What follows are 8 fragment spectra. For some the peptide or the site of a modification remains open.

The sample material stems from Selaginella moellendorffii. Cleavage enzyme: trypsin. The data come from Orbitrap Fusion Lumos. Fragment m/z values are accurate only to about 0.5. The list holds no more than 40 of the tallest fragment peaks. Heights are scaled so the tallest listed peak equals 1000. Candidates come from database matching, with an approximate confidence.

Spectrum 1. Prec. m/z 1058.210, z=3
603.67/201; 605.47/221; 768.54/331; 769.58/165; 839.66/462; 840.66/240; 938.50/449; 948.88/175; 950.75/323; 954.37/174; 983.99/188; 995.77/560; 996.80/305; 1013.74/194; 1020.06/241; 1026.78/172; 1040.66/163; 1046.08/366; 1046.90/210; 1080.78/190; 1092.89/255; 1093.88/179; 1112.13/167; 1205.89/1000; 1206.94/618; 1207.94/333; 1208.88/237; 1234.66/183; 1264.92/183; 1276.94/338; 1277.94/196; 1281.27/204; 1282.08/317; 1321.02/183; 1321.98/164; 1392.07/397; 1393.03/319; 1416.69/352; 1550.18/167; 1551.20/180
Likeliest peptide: QIFNVTYLLDLASASEEAPIGVAYGSATNR with an M+2 precursor
Match probability: 0.85
Lower-ranked matches: another sequence or form (0.15)
Mods: none
Formula: C141H220N36O47
Ions assigned:
y12^2	603.67
y6	605.47
y7	768.54
y7 iso1	769.58
y8	839.66
y8 iso1	840.66
b18^2	983.99
y10	995.77
y10 iso1	996.80
b9	1092.89
b9 iso1	1093.88
y12	1205.89
y12 iso1	1206.94
y13	1276.94
y13 iso1	1277.94
b11	1321.02
b11 iso1	1321.98
y27^2 or b12	1392.07
b14	1550.18
b14 iso1	1551.20

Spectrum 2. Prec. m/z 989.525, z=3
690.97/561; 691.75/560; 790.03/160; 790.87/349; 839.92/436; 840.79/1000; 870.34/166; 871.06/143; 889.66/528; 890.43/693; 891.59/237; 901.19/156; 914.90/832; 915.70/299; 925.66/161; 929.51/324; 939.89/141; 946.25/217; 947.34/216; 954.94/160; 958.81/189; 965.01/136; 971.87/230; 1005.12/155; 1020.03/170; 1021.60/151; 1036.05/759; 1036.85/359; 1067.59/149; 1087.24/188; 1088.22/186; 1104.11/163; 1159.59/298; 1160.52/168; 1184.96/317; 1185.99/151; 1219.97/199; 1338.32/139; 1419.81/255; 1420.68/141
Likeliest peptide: KYGSNVPLVLLNSFNTDEDTEQILKK with an M+1 precursor
Match probability: 0.25
Lower-ranked matches: KYGSNVPLVLLN[Deamidated]SFNTDEDTEQILKK (0.10); another sequence or form (0.65)
The extra dalton could be deamidation or an isotope peak.
Ions assigned (best match):
y13^2	790.87
y20^2	1159.59

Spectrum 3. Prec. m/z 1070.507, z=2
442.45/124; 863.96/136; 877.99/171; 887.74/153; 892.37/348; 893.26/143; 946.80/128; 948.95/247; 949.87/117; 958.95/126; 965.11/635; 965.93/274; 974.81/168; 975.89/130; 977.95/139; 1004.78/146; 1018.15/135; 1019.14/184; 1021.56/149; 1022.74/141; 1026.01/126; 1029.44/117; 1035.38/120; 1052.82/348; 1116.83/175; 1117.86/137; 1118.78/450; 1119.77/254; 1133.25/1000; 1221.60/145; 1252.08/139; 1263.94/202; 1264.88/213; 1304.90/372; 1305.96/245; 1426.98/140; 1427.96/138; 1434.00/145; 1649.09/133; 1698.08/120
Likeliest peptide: FMVINTEWGSSWSDNLPR with an M+1 precursor
Match probability: 0.75
Lower-ranked matches: another sequence or form (0.25)
Ions assigned:
y7	887.74
y8	974.81
y8 iso1	975.89
b8-NH3	1004.78
b8	1021.56
y10	1118.78
y10 iso1	1119.77
y11	1304.90
y11 iso1	1305.96
y12	1434.00
y14	1649.09

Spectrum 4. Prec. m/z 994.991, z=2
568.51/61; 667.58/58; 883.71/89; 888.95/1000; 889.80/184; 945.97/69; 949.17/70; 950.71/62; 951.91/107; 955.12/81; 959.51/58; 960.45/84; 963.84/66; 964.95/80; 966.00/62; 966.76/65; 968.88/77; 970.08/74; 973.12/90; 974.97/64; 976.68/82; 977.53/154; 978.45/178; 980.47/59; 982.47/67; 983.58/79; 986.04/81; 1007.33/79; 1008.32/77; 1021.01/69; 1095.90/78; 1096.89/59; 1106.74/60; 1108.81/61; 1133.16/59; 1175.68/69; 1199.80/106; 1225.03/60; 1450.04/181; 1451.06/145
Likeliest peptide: VNPDNPEQVITDVVYMR
Match probability: 0.65
Lower-ranked matches: another sequence or form (0.35)
Ions assigned:
y4	568.51
y5	667.58
y7	883.71
b9-NH3	976.68
prec-H2O^2	986.04
y9	1095.90
y9 iso1	1096.89
b10	1106.74
y12	1450.04
y12 iso1	1451.06

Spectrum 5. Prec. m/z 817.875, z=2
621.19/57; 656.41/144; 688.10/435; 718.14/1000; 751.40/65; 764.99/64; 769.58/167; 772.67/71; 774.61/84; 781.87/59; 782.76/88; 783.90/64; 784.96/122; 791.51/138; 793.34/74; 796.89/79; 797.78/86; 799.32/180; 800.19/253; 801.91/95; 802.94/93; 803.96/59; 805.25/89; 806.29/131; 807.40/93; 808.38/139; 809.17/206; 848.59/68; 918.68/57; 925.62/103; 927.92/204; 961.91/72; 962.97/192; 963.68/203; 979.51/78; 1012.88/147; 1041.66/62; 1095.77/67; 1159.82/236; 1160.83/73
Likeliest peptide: GTW[Dioxidation]VSM[Oxidation]GVLSDGSYK
Match probability: 0.35
Lower-ranked matches: another sequence or form (0.65)
Ions assigned:
y6	656.41
y7-H2O	751.40
y7	769.58
prec-H2O^2	809.17
b8-H2O	848.59
y9	925.62
b9	979.51
y11	1159.82
y11 iso1	1160.83

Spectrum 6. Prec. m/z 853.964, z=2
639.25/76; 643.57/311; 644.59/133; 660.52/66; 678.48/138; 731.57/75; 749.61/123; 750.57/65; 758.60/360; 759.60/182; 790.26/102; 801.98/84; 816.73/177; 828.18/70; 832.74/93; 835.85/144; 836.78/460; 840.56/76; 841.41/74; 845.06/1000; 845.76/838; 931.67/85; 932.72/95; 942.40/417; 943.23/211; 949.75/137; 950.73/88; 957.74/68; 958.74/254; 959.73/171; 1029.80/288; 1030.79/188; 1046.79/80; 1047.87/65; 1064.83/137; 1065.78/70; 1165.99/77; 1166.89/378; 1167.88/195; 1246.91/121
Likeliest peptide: EGIIQHATVN[Deamidated]NLAIGR
Match probability: 0.65
Lower-ranked matches: another sequence or form (0.35)
Ions assigned:
y6	643.57
y6 iso1	644.59
b6-H2O	660.52
b6	678.48
b7-H2O	731.57
b7	749.61
b7 iso1	750.57
y7	758.60
y7 iso1	759.60
y8-NH3	840.56
prec-H2O^2	845.06
b9-H2O	931.67
b9-NH3	932.72
b9	949.75
b9 iso1	950.73
y9	958.74
y9 iso1	959.73
y10	1029.80
y10 iso1	1030.79
b10-H2O	1046.79
b10-H2O iso1	1047.87
b10	1064.83
b10 iso1	1065.78
y11	1166.89
y11 iso1	1167.88

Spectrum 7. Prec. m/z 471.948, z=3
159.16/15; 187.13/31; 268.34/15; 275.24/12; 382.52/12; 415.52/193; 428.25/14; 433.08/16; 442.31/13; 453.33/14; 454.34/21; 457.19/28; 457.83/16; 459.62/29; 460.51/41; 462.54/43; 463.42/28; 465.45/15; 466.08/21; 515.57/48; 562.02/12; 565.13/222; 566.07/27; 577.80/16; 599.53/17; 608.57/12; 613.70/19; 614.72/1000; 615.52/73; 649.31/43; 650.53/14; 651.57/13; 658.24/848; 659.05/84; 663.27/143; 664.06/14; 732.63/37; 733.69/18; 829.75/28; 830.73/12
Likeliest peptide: VSVVDLVVNVDKK
Match probability: 0.99
Mods: none
Formula: C63H112N16O20
Peptide ends: one end was not made by the enzyme
Ions assigned:
b2	187.13
b9-H2O^2	454.34
prec-H2O^3	466.08
y9^2	515.57
y10^2	565.13
y11^2	614.72
y12^2	658.24

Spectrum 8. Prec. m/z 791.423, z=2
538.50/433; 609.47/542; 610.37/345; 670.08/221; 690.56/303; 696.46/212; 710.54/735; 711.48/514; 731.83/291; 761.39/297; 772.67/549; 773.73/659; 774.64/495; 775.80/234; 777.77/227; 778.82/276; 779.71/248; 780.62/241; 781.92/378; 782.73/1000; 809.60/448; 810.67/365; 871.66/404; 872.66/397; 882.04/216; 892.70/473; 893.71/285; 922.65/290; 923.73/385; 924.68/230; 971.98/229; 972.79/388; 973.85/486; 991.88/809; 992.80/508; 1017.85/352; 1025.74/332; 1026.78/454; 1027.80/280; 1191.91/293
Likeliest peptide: GWFSLVDSW[Dioxidation]IIVK
Match probability: 0.55
Lower-ranked matches: another sequence or form (0.45)
Ions assigned:
y11^2	670.08
y5 or b6	690.56
y6	777.77
prec-H2O^2	782.73
y7	892.70
y7 iso1	893.71
y8	991.88
y8 iso1	992.80
y10	1191.91